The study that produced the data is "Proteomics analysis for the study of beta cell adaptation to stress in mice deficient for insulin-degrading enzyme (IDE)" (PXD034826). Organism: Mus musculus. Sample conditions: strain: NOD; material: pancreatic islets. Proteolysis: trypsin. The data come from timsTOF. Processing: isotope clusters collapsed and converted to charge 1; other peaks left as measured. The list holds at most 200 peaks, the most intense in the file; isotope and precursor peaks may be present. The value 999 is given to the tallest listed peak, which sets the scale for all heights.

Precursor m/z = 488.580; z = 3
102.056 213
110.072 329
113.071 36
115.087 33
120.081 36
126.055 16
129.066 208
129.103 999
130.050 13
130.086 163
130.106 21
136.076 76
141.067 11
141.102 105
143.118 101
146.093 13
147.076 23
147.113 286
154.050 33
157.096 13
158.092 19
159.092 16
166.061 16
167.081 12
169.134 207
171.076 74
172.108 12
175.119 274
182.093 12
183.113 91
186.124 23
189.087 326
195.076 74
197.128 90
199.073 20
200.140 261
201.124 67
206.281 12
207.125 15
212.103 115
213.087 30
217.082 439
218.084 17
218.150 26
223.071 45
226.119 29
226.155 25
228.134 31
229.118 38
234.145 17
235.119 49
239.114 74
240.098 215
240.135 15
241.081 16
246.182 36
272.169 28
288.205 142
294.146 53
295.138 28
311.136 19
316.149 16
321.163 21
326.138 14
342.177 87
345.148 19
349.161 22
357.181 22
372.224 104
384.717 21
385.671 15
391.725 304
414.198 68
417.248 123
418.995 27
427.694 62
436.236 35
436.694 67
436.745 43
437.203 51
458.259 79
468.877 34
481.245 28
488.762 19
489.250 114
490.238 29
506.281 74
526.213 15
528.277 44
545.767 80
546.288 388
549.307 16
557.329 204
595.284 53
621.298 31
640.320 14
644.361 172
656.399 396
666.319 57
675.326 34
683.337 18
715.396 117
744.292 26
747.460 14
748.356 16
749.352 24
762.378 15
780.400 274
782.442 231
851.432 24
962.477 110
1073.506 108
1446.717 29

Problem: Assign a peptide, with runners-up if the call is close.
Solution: QQVEQAPHSSPGAK
Probability correct: 99%
Alternatives: n/a

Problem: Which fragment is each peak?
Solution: 129.103 (y1-H2O) | 546.288 (y6) | 110.072 (immonium H) | 147.113 (y1) | 780.400 (y8) | 200.140 (y2-H2O) | 240.098 (b2-NH3) | 102.056 (immonium E) | 130.086 (y1-NH3) | 962.477 (y10-NH3) | 372.224 (y4) | 342.177 (y7++) | 545.767 (y11-H2O++) | 239.114 (b2-H2O) | 201.124 (y2-NH3) | 666.319 (b6-H2O) | 595.284 (b11++) | 528.277 (y6-H2O) | 226.119 (PGA internal) | 481.245 (y10-H2O++) | 218.150 (y2) | 851.432 (y9) | 130.106 (y1-H2O isotope)

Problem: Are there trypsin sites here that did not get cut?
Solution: None present.

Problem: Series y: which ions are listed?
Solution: y1, y2, y4, y6, y7, y8 and y9.

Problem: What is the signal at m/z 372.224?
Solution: The ion at m/z 372.224 is y4, corresponding to the last 4 residues (PGAK), charge 1+.

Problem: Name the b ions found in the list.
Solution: b11.